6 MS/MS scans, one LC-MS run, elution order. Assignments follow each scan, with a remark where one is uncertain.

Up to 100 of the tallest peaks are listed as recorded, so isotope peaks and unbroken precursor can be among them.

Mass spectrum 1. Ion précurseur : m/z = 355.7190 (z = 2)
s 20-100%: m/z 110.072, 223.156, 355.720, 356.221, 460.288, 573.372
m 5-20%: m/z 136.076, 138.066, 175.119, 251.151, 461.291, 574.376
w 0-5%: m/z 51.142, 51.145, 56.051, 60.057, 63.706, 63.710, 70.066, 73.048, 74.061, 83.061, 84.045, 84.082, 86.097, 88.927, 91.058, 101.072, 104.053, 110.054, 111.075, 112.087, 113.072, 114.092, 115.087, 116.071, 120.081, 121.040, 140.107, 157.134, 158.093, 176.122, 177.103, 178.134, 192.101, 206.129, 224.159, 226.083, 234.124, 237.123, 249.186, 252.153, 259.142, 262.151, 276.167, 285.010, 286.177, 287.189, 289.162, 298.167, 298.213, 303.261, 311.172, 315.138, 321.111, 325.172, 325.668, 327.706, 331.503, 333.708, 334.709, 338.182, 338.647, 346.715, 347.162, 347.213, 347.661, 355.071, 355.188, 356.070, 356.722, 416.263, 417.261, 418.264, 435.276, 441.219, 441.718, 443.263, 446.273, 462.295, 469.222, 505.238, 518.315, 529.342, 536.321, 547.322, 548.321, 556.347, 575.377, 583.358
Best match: no peptide assigned

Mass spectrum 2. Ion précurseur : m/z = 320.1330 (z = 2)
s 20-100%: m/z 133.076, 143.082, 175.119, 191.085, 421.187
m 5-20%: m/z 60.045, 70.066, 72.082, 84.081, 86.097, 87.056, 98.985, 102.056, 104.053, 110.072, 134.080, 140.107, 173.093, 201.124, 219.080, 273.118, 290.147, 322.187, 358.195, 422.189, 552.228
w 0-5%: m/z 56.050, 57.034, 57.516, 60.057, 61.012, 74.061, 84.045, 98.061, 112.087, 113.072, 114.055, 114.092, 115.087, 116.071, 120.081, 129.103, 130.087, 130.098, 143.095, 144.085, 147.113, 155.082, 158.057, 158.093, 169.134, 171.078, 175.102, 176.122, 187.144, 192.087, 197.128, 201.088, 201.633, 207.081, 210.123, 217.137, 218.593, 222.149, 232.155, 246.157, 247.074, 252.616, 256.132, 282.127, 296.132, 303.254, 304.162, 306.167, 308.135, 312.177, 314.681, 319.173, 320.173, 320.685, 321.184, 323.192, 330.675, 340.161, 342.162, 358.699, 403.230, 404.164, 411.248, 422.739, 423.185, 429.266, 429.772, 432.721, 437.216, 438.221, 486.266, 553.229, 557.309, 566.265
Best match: unassigned

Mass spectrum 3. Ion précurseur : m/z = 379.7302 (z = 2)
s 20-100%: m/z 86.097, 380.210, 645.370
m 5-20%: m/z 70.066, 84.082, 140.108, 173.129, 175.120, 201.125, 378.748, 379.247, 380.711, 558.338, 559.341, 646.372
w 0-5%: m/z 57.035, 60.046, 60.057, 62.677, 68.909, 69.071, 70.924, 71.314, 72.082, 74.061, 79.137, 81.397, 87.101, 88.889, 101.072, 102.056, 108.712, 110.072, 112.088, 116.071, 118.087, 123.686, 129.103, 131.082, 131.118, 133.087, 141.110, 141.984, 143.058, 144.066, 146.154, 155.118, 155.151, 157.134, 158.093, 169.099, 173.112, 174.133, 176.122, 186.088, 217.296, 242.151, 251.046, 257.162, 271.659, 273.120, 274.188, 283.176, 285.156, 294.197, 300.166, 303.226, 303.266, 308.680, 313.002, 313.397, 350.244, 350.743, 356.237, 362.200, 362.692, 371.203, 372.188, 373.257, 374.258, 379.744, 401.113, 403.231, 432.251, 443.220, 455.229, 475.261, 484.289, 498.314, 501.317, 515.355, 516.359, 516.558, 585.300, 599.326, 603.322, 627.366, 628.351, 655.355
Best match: ISGQVVR - 95%
Mods: none
Calculated monoisotopic mass: 757.4446 Da
Error: +1.6 ppm
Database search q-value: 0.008
Stretches of unproven order: none
Assignments: 86.097: imm. L/I, 645.370: y6, 558.338: y5, 175.120: y1, 173.129: a2, 646.372: y6 M+1, 201.125: b2, 559.341: y5 M+1, 373.257: y3, 87.101: imm. L/I M+1, 60.046: imm. S, 112.088: imm. R-NH3, 274.188: y2, 257.162: y2-NH3, 273.120: int(SGQ), 186.088: int(GQ), 101.072: imm. Q, 501.317: y4, 372.188: int(SGQV), 158.093: y1-NH3, 285.156: int(GQV), 72.082: imm. V, 374.258: y3 M+1, 174.133: a2 M+1, 627.366: y6-H2O, 484.289: y4-NH3, 176.122: y1 M+1

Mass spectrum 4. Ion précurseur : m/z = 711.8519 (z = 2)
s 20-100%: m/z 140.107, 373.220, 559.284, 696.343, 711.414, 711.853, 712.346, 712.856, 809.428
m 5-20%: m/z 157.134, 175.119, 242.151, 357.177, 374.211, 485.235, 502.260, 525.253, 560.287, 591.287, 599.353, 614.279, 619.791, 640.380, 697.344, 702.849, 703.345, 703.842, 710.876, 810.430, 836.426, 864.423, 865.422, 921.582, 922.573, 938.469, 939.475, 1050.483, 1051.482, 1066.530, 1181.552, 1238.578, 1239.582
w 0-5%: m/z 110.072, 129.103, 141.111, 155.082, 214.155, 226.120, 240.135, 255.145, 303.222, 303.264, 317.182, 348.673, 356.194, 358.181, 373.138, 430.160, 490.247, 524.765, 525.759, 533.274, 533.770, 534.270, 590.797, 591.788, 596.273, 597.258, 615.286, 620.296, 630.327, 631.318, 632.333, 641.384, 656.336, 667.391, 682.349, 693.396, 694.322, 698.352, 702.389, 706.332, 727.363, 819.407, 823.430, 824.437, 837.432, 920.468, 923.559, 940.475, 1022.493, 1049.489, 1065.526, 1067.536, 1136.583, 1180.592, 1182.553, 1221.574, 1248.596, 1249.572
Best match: no reliable match

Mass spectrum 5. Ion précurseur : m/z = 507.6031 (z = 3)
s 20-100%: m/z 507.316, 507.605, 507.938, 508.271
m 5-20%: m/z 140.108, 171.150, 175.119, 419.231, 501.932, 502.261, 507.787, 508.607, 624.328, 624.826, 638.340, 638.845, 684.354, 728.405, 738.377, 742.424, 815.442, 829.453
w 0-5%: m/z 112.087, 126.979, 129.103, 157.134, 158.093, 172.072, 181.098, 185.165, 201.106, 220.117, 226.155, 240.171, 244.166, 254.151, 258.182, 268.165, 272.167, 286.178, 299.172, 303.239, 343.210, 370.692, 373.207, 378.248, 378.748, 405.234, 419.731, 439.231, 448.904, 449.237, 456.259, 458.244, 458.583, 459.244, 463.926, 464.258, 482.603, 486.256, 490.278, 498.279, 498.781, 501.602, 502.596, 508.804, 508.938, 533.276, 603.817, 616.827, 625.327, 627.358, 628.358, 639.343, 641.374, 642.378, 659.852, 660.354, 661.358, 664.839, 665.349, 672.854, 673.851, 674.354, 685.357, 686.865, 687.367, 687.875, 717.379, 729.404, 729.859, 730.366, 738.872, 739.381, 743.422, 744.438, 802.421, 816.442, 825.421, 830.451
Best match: unknown

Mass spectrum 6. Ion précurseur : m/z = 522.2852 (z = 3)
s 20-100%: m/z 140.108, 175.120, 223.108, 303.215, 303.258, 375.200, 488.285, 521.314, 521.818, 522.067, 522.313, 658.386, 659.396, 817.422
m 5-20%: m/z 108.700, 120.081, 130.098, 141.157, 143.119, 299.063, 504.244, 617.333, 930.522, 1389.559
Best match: no peptide assigned

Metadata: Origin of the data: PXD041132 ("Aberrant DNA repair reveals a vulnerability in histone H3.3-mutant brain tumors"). The sample was taken from Homo sapiens. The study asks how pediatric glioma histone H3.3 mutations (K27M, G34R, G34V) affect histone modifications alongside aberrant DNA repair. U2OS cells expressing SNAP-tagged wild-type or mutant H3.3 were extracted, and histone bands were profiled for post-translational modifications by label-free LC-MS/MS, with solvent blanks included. Conditions of this sample: strain: U2OS; material: cells (histone gel bands from total extract). Cleaved with trypsin. The peptide ions were fragmented by HCD; the mass spectrometer was Q Exactive HF.